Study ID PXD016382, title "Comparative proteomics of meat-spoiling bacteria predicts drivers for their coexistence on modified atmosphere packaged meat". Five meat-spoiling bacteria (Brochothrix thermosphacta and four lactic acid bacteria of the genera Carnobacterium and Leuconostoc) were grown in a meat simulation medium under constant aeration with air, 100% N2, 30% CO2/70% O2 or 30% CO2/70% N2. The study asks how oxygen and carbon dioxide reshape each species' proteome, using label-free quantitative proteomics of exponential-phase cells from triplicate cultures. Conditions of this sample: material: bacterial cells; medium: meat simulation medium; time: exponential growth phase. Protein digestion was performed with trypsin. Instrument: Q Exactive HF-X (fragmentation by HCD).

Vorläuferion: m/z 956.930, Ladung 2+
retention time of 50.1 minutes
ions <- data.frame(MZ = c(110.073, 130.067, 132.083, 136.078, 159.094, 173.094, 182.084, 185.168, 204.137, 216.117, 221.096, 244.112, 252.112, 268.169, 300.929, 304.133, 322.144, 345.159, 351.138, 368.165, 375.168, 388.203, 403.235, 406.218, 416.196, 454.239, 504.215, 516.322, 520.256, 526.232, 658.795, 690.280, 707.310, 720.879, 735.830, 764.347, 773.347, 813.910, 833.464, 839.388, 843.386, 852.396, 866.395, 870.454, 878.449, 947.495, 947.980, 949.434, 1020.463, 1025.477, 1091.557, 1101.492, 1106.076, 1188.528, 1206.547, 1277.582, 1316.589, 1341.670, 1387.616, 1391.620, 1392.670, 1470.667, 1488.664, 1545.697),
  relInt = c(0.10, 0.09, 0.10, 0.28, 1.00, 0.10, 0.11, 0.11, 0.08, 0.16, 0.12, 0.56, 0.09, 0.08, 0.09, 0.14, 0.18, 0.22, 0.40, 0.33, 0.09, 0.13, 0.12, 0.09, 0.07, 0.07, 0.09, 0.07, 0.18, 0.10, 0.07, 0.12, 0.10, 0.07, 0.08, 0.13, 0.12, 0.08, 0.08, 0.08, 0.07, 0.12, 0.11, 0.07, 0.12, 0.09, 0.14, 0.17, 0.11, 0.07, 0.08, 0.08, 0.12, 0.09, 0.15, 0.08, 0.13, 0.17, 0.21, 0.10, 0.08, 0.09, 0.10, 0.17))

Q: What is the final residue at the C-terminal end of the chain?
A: Y (tyrosine).

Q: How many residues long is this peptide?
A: Length: 17 residues.

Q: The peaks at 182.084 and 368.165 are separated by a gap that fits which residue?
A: The gap is 186.081, which matches tryptophan (W), residue mass 186.079.

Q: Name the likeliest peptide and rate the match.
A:
  YGTAENAWAHSQATGWY [0.99]

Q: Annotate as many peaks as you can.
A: immonium W = 159.094 | internal GW = 244.112 | y2 = 368.165 | immonium Y = 136.078 | internal TGW = 345.159 | b13 = 1387.616 | b3 = 322.144 | b15 = 1545.697 | y8 = 949.434 | internal GW-28 = 216.117 | y10 = 1206.547 | b3-18 = 304.133 | b15-18^2 = 764.347 | b12 = 1316.589 | b2 = 221.096 | b15^2 = 773.347 | b7-17 = 690.280 | y9 = 1020.463 | b16^2 = 866.395 | y1 = 182.084 | immonium H = 110.073 | y4 = 526.232 | y12 = 1391.620 | internal TA = 173.094 | b7 = 707.310 | b14 = 1488.664 | b4-18 = 375.168 | b5-18 = 504.215 | b11 = 1188.528 | b14-18 = 1470.667 | b14-18^2 = 735.830 | b10 = 1101.492 | y11 = 1277.582 | internal ATGW = 416.196 | b12^2 = 658.795

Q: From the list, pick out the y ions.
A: y1, y2, y4, y8, y9, y10, y11 and y12.

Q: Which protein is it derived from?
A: Aggregation promoting factrelated surface protein (C122C_0273, A0A9Q3XSY1, Leuconostoc gasicomitatum), residues 190 to 206.

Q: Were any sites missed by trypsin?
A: Zero.